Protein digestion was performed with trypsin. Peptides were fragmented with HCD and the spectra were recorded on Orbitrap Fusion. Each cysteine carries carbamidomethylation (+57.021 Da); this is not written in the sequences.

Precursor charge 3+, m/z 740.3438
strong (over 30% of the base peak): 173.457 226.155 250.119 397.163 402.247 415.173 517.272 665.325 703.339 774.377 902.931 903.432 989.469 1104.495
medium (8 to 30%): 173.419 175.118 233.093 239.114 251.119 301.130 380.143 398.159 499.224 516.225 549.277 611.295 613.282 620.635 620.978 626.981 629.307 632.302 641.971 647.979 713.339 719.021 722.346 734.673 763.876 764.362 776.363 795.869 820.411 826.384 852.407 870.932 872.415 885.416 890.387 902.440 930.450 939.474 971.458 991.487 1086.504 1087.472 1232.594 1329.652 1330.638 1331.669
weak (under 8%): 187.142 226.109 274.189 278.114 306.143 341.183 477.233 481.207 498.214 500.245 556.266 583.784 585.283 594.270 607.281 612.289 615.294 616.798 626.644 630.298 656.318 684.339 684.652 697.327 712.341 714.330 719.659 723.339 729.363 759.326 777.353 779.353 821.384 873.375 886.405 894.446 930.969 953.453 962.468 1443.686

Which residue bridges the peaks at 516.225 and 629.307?
The difference is 113.082, which corresponds to leucine or isoleucine (L/I), residue mass 113.084.

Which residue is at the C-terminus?
R = arginine.

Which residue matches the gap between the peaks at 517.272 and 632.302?
A gap of 115.030 fits aspartate (D), residue mass 115.027.

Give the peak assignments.
y1 175.118, y2 274.189, y3 402.247, y4 517.272, y5 632.302, y6 703.339, y7 774.377, y8 902.440, y9 989.469, y10 1104.495, y11 1232.594, y11^2 616.798, y12 1329.652, y12^2 665.325, y13 1443.686, y13^2 722.346, y14^2 795.869, y15^2 852.407, y16^2 902.931, y17^2 971.458, y17^3 647.979, b2 278.114, b3 415.173, b4 516.225, b5 629.307, b7 890.387, y4-NH3 500.245, y8-NH3 885.416, y10-NH3 1087.472, y12-H2O^2 656.318, y13-H2O^2 713.339, y15-CH4SO^2 820.411, y16-CH4SO^2 870.932, b3-H2O 397.163, b4-H2O 498.214, b5-H2O 611.295, b6-CH4SO 712.341, b7-CH4SO 826.384, b12-H2O^2 714.330, a2 250.119, p-NH3^3 734.673, internal PK 226.155, internal HT 239.114, internal YH 301.130, internal PKD 341.183, y16^2 13C 903.432

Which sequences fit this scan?
NYHTLM(+15.99)NPKDSQAADDQVR (confidence 0.99)